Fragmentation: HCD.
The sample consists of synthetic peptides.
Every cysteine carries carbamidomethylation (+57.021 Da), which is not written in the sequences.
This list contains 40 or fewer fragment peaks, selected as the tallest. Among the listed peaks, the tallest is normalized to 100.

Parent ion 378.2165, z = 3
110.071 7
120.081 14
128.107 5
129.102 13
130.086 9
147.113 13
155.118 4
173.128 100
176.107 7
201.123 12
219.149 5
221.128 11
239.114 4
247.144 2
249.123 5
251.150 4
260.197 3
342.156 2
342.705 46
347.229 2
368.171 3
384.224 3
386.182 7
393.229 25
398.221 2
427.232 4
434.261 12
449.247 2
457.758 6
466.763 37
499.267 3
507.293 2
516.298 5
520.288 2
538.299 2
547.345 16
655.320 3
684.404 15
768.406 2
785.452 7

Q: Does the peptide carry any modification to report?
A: Nope.

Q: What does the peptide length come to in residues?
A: Its length is 10 residues.

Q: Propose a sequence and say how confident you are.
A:
1. TVFTHLSSLK (near certain)

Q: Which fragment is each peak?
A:
y1 147.113
y2 260.197
y3 347.229
y4 434.261
y5 547.345
y6 684.404
y6(2+) 342.705
y7 785.452
y7(2+) 393.229
y8(2+) 466.763
y9(2+) 516.298
b2 201.123
y1-H2O 129.102
y1-NH3 130.086
y7-H2O(2+) 384.224
y8-H2O(2+) 457.758
y9-H2O(2+) 507.293
b7-H2O 768.406
a2 173.128
internal VF-CO 219.149
internal FT-CO 221.128
internal TH 239.114
internal VF 247.144
internal FT 249.123
internal HL 251.150
internal FTH-H2O 368.171
internal FTH 386.182
internal FTHL 499.267
immonium H 110.071
immonium F 120.081

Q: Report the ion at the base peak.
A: Ion: a2. m/z: 173.128. Corresponds to the first 2 residues (TV), charge 1+, minus CO.

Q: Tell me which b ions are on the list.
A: b2.

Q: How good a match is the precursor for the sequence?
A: Computed m/z 378.2169, giving -1.0 ppm error.

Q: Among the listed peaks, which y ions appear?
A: y1, y2, y3, y4, y5, y6, y7, y8 and y9.